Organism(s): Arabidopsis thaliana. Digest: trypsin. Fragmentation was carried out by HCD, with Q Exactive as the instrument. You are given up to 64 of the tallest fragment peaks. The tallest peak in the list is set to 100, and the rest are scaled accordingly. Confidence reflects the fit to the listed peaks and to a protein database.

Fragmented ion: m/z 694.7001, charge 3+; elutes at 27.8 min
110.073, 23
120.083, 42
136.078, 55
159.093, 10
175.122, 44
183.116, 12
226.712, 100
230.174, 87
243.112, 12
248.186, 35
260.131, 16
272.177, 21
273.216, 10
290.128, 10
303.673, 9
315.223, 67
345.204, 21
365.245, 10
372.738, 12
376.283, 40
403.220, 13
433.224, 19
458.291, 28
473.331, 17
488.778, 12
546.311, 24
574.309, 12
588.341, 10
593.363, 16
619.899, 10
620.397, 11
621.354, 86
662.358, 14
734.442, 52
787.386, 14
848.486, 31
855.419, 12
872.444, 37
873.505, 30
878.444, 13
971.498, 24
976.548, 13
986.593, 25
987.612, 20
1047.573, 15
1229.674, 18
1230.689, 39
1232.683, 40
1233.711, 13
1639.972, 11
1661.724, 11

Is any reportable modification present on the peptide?
Yes (a TMT 6/10/11-plex tag on the N-terminus and oxidation on M10).

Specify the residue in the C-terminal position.
Arginine (R).

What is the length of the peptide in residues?
The peptide is 16 residues long.

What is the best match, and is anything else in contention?
1) [TMT6plex]-DLYINQAVQM[Oxidation]DISGNR - secure, 99%

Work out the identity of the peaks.
- immonium Y, 136.078
- y1, 175.122
- whole tag, 230.174
- b1, 345.204
- y4, 433.224
- b2, 458.291
- y5, 546.311
- a3, 593.363
- b3, 621.354
- b4, 734.442
- b5, 848.486
- y8-CH4SO, 872.444
- y9-CH4SO, 971.498
- b6, 976.548

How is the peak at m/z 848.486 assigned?
You are looking at b5 at m/z 848.486, which corresponds to the first 5 residues (DLYIN), charge 1+.

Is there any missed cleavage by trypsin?
Missed sites: 0.

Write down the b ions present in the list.
b1, b2, b3, b4, b5 and b6.

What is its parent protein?
Small ribosomal subunit protein eS7y (RPS7B, Q9M885), residues 43 to 58.